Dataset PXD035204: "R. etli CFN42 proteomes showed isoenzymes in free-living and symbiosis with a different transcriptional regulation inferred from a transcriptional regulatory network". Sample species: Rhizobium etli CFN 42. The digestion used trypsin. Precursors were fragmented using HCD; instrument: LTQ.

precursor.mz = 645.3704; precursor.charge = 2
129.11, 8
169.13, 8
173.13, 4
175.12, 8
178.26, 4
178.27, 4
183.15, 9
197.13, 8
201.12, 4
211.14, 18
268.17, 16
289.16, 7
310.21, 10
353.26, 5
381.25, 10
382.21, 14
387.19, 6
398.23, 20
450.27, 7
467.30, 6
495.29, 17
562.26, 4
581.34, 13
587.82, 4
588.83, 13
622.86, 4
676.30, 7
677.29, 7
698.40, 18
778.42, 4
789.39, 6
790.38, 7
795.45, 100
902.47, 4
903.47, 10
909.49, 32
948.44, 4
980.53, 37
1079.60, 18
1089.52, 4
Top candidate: LPVANPPANAIGR
Est. probability: 0.99
Calculated monoisotopic mass: 1288.7252 Da
Precursor mass error: +0.8 ppm
Explained intensity: 76%
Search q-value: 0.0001
Observed mass: 1288.726 Da
Residues the ladder does not order: P7-G12
What each peak is: int(PV-CO) at 169.13, y1 at 175.12, a2 at 183.15, int(PV) at 197.13, b2 at 211.14, int(PVA) at 268.17, b3 at 310.21, a4 at 353.26, b4 at 381.25, int(PVAN) at 382.21, y8²⁺ at 398.23, a5 at 467.30, b5 at 495.29, y12²⁺ at 588.83, y7 at 698.40, y8-NH3 at 778.42, y8 at 795.45, y9 at 909.49, y10 at 980.53, y11 at 1079.60